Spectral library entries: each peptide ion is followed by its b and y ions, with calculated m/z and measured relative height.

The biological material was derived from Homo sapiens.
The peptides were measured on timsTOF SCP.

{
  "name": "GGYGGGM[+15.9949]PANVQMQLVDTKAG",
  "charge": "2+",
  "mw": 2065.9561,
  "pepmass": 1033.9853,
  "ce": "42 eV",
  "masses": [376.219, 449.178, 491.246, 590.314, 596.213, 703.398, 764.303, 831.457, 962.498, 1090.556, 1364.572],
  "heights": [80, 36, 58, 69, 100, 33, 18, 76, 48, 28, 21],
  "ann": ["y4", "b6", "y5", "y6", "b7", "y7", "b9", "y8", "y9", "y10", "b14"]
}

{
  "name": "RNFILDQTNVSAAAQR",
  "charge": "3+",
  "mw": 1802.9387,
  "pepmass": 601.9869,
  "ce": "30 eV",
  "masses": [266.156, 271.151, 303.178, 322.698, 374.215, 408.720, 418.220, 444.240, 445.252, 494.764, 516.289, 531.304, 601.320, 603.321, 644.388, 644.836, 702.389, 715.873, 759.415, 816.432, 887.473, 917.480, 988.521, 1045.538, 1102.564, 1201.632],
  "heights": [44, 27, 26, 54, 28, 42, 43, 31, 45, 43, 59, 100, 42, 95, 36, 73, 38, 38, 79, 59, 19, 29, 43, 11, 10, 18],
  "ann": ["b4^2", "b2", "y2", "b5^2", "y3", "y8^2", "b3", "b7^2", "y4", "b8^2", "y5", "b4", "b10^2", "y6", "b5", "b11^2", "y7", "b13^2", "b6", "y8", "b7", "y9", "b8", "y10", "b9", "b10"]
}

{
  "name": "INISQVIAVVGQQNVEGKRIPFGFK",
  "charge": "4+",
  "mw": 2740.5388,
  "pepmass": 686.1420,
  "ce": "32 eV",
  "masses": [228.134, 341.218, 351.203, 428.250, 498.271, 556.309, 589.838, 595.324, 639.372, 655.377, 696.393, 708.408, 760.423, 768.461, 824.452, 839.499, 852.963, 864.509, 902.497, 938.567, 952.031, 987.550, 992.604, 1037.635, 1049.625, 1157.655, 1391.779],
  "heights": [61, 42, 47, 55, 43, 100, 74, 15, 67, 40, 48, 51, 35, 15, 61, 8, 52, 50, 62, 14, 32, 74, 16, 33, 40, 61, 8],
  "ann": ["b2", "b3", "y3", "b4", "y4", "b5", "y10^2", "y5", "y11^2", "b6", "y12^2", "y6", "y13^2", "b7", "y14^2", "b8", "y15^2", "y7", "y16^2", "b9", "y17^2", "y18^2", "y8", "b10", "y9", "y21^2", "y12"]
}

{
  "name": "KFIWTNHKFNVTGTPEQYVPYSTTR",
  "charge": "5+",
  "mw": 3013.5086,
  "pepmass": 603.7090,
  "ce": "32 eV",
  "masses": [276.167, 276.171, 362.685, 377.214, 389.255, 464.245, 464.246, 575.334, 627.310, 676.382, 708.383, 724.362, 787.417, 823.431, 837.941, 950.989, 1015.018],
  "heights": [29, 22, 39, 36, 24, 27, 25, 12, 13, 13, 27, 100, 20, 20, 34, 44, 31],
  "ann": ["y2", "b2", "y6^2", "y3", "b3", "b7^2", "y4", "b4", "y5", "b5", "b11^2", "y6", "b13^2", "y7", "b14^2", "b16^2", "b17^2"]
}

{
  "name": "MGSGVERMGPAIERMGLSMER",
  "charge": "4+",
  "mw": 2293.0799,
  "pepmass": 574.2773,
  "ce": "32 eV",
  "masses": [432.191, 522.234, 554.766, 692.340, 823.380],
  "heights": [93, 56, 100, 63, 10],
  "ann": ["b5", "y4", "y9^2", "y6", "y7"]
}

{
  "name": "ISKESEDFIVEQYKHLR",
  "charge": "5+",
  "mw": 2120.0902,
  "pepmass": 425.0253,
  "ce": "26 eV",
  "masses": [288.203, 425.262, 458.261, 487.264, 553.357, 716.420, 789.362, 936.431, 1072.590, 1185.674],
  "heights": [96, 34, 59, 100, 96, 86, 36, 74, 50, 12],
  "ann": ["y2", "y3", "b4", "y7^2", "y4", "y5", "b7", "b8", "y8", "y9"]
}

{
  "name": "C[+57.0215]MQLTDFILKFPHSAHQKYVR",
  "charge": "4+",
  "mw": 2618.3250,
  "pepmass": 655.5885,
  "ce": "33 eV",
  "masses": [292.078, 415.735, 420.137, 437.251, 494.770, 533.221, 563.299, 565.346, 611.826, 634.269, 685.360, 693.404, 749.296, 749.407, 805.949, 816.407, 830.463, 862.491, 896.364, 901.500, 936.026, 988.532, 1009.448, 1044.063, 1222.644],
  "heights": [50, 74, 53, 32, 60, 30, 63, 47, 100, 20, 60, 28, 16, 40, 54, 66, 14, 47, 28, 34, 59, 34, 27, 26, 28],
  "ann": ["b2", "y6^2", "b3", "y3", "y8^2", "b4", "y9^2", "y4", "y10^2", "b5", "y11^2", "y5", "b6", "y12^2", "y13^2", "b13^2", "y6", "y14^2", "b7", "y7", "y15^2", "y8", "b8", "y17^2", "y10"]
}

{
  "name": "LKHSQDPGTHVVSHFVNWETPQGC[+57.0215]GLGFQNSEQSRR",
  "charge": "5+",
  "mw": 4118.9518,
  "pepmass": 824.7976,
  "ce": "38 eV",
  "masses": [242.186, 381.696, 432.222, 466.277, 482.746, 502.747, 546.311, 551.275, 594.336, 600.810, 604.792, 650.344, 661.334, 675.353, 689.845, 693.860, 709.363, 762.385, 762.389, 769.860, 798.371, 835.924, 862.400, 863.437, 885.458, 910.926, 942.479, 961.450, 1025.972, 1035.519, 1151.555, 1176.033],
  "heights": [53, 53, 47, 24, 60, 73, 85, 81, 25, 40, 52, 84, 33, 58, 82, 86, 100, 45, 54, 69, 72, 62, 37, 58, 54, 66, 62, 21, 85, 75, 39, 88],
  "ann": ["b2", "y6^2", "b8^2", "b4", "b9^2", "y8^2", "y4", "b10^2", "b5", "b11^2", "y10^2", "b12^2", "y11^2", "y5", "y12^2", "b13^2", "b6", "y6", "b14^2", "y13^2", "y14^2", "b15^2", "y15^2", "b8", "b16^2", "y16^2", "b17^2", "y17^2", "y18^2", "b18^2", "y9", "y20^2"]
}

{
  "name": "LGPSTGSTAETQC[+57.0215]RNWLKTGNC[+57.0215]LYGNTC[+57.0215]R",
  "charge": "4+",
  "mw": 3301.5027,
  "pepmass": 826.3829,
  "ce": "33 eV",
  "masses": [355.198, 385.666, 436.197, 442.208, 456.245, 513.267, 550.240, 600.299, 607.262, 658.280, 722.327, 770.325, 772.384, 883.409, 901.426],
  "heights": [31, 56, 40, 54, 40, 51, 53, 17, 97, 44, 37, 100, 17, 23, 37],
  "ann": ["b4", "y6^2", "y3", "y7^2", "b5", "b6", "y4", "b7", "y5", "y11^2", "y12^2", "y6", "b9", "y7", "b10"]
}